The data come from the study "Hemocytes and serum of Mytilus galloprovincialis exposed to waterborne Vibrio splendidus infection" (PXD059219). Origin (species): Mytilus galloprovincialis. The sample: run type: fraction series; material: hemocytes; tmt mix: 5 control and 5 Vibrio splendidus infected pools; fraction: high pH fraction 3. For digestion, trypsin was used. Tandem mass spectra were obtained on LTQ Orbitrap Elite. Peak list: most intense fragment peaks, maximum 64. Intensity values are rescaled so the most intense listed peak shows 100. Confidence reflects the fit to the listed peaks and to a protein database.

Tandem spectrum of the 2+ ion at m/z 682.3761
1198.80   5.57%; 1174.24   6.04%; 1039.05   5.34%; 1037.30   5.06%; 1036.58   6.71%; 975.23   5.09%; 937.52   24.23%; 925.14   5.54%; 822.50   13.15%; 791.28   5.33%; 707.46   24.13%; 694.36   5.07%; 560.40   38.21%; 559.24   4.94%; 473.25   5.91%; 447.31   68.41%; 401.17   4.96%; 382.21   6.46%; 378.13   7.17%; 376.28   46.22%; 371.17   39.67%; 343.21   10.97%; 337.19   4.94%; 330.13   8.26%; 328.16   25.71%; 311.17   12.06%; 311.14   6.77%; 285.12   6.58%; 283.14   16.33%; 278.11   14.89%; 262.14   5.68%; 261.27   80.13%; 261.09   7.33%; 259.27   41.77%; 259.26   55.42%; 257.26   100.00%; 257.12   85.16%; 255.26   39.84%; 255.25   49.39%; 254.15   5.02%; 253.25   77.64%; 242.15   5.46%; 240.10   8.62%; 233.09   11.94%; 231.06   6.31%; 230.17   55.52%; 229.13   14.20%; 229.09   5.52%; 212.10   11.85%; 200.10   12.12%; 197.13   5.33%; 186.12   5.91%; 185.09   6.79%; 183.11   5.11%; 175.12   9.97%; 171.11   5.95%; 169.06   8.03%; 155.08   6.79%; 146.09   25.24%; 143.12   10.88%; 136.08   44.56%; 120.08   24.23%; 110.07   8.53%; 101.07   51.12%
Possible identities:
  AGQAVDDFIAK(tmt)	99%
Chemical formula: C58[13C]4H99N14[15N]O19
Calculated monoisotopic mass: 1362.7346 Da
Precursor mass error: +2.2 ppm
Backbone bonds with an ion: 8 of 10
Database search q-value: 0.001
From protein: 6-phosphogluconate dehydrogenase, decarboxylating (MGAL_10B021916, A0A8B6H4C2)
Location: 128-138
Protein's organism: Mytilus galloprovincialis
Measured neutral mass: 1362.738 Da
Residues whose order the peaks leave open: A1-Q3
Fragment assignments: 376.28: y1+ | 447.31: y2+ | 560.40: y3+ | 707.46: y4+ | 822.50: y5+ | 937.52: y6+ | 1036.58: y7+ | 257.12: b3+ | 328.16: b4+ | 240.10: b3-NH3+ | 311.14: b4-NH3+ | 101.07: a2+ | 229.13: a3+ | 330.13: internal-VDD | 378.13: internal-DDF | 401.17: internal-AVDD | 120.08: immonium F | 230.17: intact tag